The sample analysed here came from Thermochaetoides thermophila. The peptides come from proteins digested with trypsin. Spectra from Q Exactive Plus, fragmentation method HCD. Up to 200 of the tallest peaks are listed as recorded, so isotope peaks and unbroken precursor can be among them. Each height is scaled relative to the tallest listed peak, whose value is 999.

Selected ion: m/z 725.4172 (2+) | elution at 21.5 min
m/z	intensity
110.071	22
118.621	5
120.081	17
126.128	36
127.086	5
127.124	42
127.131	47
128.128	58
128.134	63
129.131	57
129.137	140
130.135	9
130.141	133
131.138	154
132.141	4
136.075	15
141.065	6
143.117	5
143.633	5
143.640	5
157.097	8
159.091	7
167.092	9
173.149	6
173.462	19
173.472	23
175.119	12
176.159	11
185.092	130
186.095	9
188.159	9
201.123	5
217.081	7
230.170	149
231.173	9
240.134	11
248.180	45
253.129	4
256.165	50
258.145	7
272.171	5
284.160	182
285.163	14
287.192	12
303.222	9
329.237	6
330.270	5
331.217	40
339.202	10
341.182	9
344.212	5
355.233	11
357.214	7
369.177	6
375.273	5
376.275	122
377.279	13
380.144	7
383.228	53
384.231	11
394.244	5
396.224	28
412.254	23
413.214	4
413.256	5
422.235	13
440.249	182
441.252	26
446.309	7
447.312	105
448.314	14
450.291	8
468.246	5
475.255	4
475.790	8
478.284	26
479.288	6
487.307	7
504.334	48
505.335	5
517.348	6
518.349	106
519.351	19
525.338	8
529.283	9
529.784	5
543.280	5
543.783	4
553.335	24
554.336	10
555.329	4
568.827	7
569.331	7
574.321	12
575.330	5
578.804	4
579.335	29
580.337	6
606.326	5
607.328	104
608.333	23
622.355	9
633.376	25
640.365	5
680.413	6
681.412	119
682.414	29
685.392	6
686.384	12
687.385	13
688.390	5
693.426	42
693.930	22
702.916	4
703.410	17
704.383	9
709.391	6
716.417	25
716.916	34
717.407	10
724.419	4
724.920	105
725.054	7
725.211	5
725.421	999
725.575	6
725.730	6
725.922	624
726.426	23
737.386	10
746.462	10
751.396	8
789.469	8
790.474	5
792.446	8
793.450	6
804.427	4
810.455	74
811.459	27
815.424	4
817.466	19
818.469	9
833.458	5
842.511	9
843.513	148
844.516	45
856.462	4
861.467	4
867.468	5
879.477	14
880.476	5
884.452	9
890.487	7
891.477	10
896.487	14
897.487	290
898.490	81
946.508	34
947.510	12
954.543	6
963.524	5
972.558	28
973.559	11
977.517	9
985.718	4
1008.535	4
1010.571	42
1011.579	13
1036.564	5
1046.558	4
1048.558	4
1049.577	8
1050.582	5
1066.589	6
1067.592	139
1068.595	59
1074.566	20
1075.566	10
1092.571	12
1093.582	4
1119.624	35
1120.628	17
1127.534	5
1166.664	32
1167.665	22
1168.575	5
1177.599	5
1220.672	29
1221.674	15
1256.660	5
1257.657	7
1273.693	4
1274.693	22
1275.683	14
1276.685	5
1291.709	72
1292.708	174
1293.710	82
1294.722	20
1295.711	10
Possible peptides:
1. (tmt)-TFQ(deam)PLEQK(tmt) [high]
Modified residues: a TMT 6/10/11-plex tag on the N-terminus, deamidation on Q3 and a TMT 6/10/11-plex tag on K8
Formula: C61[13C]8H110N12[15N]2O19
Precursor error: -5.7 ppm
Matched intensity: 51%
Organism: Chaetomium thermophilum
Precursor neutral mass: 1448.820 Da
Order taken from the database: none
Interpreted peaks:
| m/z | ion |
|---|---|
| 120.081 | Imm-F |
| 126.128 | reporter ion |
| 127.124 | reporter ion |
| 127.131 | reporter ion |
| 128.128 | reporter ion |
| 128.134 | reporter ion |
| 129.131 | reporter ion |
| 129.137 | reporter ion |
| 130.135 | reporter ion |
| 130.141 | reporter ion |
| 131.138 | reporter ion |
| 132.141 | reporter ion M+1 |
| 230.170 | cleaved tag |
| 231.173 | cleaved tag M+1 |
| 303.222 | a1 |
| 331.217 | b1 |
| 376.275 | y1 |
| 377.279 | y1 M+1 |
| 450.291 | a2 |
| 468.246 | int PLEQ |
| 478.284 | b2 |
| 479.288 | b2 M+1 |
| 487.307 | y2-NH3 |
| 504.334 | y2 |
| 505.335 | y2 M+1 |
| 579.335 | a3 |
| 580.337 | a3 M+1 |
| 607.328 | b3 |
| 608.333 | b3 M+1 |
| 633.376 | y3 |
| 704.383 | b4 |
| 716.417 | prec-H2O 2+ |
| 716.916 | prec-H2O 2+ M+1 |
| 725.421 | prec 2+ |
| 725.922 | prec 2+ M+1 |
| 726.426 | prec 2+ M+2 |
| 746.462 | y4 |
| 789.469 | a5 |
| 790.474 | a5 M+1 |
| 817.466 | b5 |
| 818.469 | b5 M+1 |
| 843.513 | y5 |
| 844.516 | y5 M+1 |
| 946.508 | b6 |
| 947.510 | b6 M+1 |
| 954.543 | y6-H2O |
| 972.558 | y6 |
| 973.559 | y6 M+1 |
| 1074.566 | b7 |
| 1075.566 | b7 M+1 |
| 1119.624 | y7 |
| 1120.628 | y7 M+1 |